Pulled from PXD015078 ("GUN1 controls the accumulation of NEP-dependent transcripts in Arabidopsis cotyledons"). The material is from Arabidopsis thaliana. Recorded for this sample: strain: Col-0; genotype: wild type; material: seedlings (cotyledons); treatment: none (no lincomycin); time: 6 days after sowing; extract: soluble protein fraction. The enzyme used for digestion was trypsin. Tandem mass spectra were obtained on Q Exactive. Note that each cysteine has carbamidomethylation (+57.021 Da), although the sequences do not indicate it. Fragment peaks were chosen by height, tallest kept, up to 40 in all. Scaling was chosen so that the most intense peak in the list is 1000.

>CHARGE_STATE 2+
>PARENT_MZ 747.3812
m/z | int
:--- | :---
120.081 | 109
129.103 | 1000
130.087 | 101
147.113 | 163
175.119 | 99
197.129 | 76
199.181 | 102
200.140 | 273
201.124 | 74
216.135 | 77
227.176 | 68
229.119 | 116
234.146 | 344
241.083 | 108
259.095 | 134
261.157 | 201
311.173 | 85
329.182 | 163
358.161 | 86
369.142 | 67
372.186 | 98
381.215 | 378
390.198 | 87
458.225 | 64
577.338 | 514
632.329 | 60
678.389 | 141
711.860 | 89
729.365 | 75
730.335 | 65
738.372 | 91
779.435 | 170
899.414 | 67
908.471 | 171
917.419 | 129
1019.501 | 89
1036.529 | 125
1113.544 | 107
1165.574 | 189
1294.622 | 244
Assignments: 147.113 is y1 +K | 234.146 is y2 +S | 381.215 is y3 +F | 577.338 is y5 +PV | 678.389 is y6 +T | 779.435 is y7 +T | 908.471 is y8 +E | 1036.529 is y9 +Q | 1165.574 is y10 +E | 1294.622 is y11 +E | 711.860 is y12++ +K | 200.140 is b2 +AK | 329.182 is b3 +E | 458.225 is b4 +E | 358.161 is b6++ +QE | 917.419 is b8 +TT | 1113.544 is b10 +PV | 129.103 is y1-H2O | 130.087 is y1-NH3 | 216.135 is y2-H2O | 1019.501 is y9-NH3 | 311.173 is b3-H2O | 899.414 is b8-H2O | 738.372 is precursor-H2O++ | 197.129 is PV internal | 241.083 is EE-H2O internal | 259.095 is EE internal | 120.081 is imm(F)
Peptide candidates:
  AKEEQETTPVFSK, probability 99%
Bonds covered: 11 of 12 | Measured neutral mass: 1492.748 Da | Order not shown by the fragments: P9-V10